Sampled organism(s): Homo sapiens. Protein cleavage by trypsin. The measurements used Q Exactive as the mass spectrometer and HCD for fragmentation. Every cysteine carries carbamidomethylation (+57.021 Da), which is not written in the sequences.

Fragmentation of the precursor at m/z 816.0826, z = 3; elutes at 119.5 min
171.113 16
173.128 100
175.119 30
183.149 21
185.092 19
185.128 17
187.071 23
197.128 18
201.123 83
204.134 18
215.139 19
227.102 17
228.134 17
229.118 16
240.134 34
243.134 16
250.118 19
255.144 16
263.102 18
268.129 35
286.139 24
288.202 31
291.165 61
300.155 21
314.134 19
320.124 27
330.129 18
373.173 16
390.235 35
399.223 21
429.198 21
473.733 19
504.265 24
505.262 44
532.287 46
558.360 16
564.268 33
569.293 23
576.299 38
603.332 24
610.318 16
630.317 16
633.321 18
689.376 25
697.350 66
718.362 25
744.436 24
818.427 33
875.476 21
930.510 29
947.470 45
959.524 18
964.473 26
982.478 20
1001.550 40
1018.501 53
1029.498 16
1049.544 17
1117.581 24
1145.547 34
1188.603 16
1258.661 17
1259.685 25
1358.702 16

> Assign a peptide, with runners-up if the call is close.
SPELAAQPSTYLAVAEELADVSGK - very high

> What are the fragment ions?
697.350  b7
291.165  y3
1018.501  y10
947.470  y9
505.262  y5
576.299  y6
390.235  y4
1145.547  b11
818.427  y8
964.473  b10-H2O
689.376  y7
1117.581  y11
286.139  a3
569.293  b6
429.198  int. VAEE
399.223  int. LADV
300.155  int. VAE
982.478  b10
314.134  b3
185.092  b2
204.134  y2
633.321  int. PSTYLA
330.129  int. AEE
1188.603  y12
610.318  int. PELAAQ
373.173  int. ADVS

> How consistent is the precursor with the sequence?
Expected m/z 816.0831; deviation -0.6 ppm.